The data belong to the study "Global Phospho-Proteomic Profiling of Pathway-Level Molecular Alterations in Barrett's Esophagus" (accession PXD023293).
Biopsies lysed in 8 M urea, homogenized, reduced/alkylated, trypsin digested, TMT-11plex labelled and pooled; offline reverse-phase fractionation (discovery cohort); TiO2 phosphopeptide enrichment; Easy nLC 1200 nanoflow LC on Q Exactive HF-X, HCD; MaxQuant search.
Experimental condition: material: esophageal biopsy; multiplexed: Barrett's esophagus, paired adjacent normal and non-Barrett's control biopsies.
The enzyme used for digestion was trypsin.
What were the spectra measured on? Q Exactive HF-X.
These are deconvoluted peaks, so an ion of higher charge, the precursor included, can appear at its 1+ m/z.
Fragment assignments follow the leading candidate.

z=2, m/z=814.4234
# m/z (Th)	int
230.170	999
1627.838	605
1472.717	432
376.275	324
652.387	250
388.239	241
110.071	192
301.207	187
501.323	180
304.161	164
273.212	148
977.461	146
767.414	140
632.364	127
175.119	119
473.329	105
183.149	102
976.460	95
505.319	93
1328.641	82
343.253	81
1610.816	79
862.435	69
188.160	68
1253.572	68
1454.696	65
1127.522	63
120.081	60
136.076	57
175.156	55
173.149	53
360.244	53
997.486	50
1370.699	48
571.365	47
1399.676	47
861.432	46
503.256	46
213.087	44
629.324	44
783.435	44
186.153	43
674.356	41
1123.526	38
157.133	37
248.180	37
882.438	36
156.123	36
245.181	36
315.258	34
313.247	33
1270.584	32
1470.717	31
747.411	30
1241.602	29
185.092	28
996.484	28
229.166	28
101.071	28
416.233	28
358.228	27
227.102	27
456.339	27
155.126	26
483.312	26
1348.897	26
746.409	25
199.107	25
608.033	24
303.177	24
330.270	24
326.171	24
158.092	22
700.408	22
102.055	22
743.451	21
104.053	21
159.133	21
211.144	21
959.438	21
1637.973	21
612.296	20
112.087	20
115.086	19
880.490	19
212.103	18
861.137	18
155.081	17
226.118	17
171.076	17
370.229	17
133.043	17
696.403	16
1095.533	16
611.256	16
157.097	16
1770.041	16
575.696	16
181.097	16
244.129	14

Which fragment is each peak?
376.275 = y1; 505.319 = y2; 652.387 = y3; 767.414 = y4; 882.438 = y5; 996.484 = y6; 1127.522 = y7; 301.207 = b1; 388.239 = b2; 501.323 = b3; 632.364 = b4; 746.409 = b5; 861.432 = b6; 976.460 = b7; 1123.526 = b8; 612.296 = y8-NH3 2+; 370.229 = b2-H2O; 483.312 = b3-H2O; 959.438 = b7-NH3; 273.212 = a1; 360.244 = a2; 473.329 = a3; 1095.533 = a8; 1627.838 = precursor; 102.055 = E immonium; 104.053 = M immonium; 120.081 = F immonium; 230.170 = tag ion

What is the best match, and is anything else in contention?
[TMT6plex]-ASLMNDDFEK[TMT6plex]
Posterior probability: 99%

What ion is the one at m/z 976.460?
The signal at m/z 976.460 is annotated b7: the first 7 residues (ASLMNDD), charge 1+.

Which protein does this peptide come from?
Protein kinase C and casein kinase substrate in neurons protein 2 (PACSIN2, Q9UNF0), residues 102 to 111.

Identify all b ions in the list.
b1, b2, b3, b4, b5, b6, b7 and b8.

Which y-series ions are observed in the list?
y1, y2, y3, y4, y5, y6 and y7.